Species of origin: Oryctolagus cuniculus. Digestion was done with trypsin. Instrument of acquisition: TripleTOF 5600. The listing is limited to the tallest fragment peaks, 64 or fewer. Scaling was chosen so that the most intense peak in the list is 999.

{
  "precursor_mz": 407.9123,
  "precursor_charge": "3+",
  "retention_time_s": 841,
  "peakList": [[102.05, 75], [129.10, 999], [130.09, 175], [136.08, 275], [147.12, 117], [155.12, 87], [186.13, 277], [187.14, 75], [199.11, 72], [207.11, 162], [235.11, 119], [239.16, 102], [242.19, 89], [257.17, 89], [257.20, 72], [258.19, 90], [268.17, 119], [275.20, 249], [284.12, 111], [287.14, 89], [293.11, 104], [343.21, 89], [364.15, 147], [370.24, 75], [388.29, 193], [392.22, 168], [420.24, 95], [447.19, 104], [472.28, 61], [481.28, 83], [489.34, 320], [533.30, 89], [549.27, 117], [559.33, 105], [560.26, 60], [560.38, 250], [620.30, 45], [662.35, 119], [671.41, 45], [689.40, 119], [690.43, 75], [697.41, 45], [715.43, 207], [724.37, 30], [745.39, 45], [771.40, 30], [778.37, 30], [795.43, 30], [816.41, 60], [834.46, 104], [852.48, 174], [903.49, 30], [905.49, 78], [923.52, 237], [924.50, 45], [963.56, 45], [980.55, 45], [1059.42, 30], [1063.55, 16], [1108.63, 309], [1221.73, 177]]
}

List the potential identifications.
LGKAYEATLKK
P(correct): 99%

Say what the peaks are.
mz,ion
102.05,immonium E
130.09,y1-NH3
136.08,immonium Y
257.20,y2-H2O
275.20,y2
364.15,int(AYE)
388.29,y3
489.34,y4
533.30,b5
560.38,y5
662.35,b6
834.46,y7-H2O
852.48,y7
923.52,y8
1108.63,y10

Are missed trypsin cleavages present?
After K3 and K10; 2 in total.

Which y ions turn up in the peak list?
y2, y3, y4, y5, y7, y8 and y10.